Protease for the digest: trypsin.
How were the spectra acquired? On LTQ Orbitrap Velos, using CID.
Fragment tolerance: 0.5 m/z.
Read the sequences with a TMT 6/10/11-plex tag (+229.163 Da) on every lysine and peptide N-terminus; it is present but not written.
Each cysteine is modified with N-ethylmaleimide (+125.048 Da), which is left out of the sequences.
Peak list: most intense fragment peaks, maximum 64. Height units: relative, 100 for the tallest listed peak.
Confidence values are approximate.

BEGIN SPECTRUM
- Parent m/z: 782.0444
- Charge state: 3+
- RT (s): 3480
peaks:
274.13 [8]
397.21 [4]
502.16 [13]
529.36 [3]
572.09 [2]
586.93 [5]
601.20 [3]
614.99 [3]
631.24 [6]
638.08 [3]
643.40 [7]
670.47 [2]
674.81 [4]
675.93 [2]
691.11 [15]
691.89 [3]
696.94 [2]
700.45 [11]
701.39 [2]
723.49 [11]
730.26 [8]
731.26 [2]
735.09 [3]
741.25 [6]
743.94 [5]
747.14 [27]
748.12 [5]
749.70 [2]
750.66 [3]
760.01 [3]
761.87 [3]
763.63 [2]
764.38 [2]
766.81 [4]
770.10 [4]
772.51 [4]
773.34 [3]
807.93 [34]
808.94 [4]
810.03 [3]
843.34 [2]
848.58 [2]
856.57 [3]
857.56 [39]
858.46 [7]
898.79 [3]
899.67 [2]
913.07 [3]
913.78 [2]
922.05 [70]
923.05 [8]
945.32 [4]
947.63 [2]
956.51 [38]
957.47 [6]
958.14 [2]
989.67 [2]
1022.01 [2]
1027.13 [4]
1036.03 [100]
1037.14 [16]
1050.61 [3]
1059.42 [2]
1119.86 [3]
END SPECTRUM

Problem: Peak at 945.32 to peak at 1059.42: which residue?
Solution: The observed gap, 114.10, agrees with the residue mass of asparagine (N), 114.04.

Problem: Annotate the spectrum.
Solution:
274.13: y3+
502.16: y4+
631.24: y5+
730.26: y6+
945.32: y9+
1059.42: y10+
529.36: b7++
643.40: b9++
700.45: b10++
743.94: b11++
772.51: b12++
807.93: b13++
857.56: b14++
922.05: b15++
1036.03: b16++
723.49: b17+++
747.14: b18+++
691.11: b16+++ or b10-H2O++
731.26: y6+ isotope

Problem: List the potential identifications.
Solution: HPHDIIDDINSGAVECPAS (confidence 99%)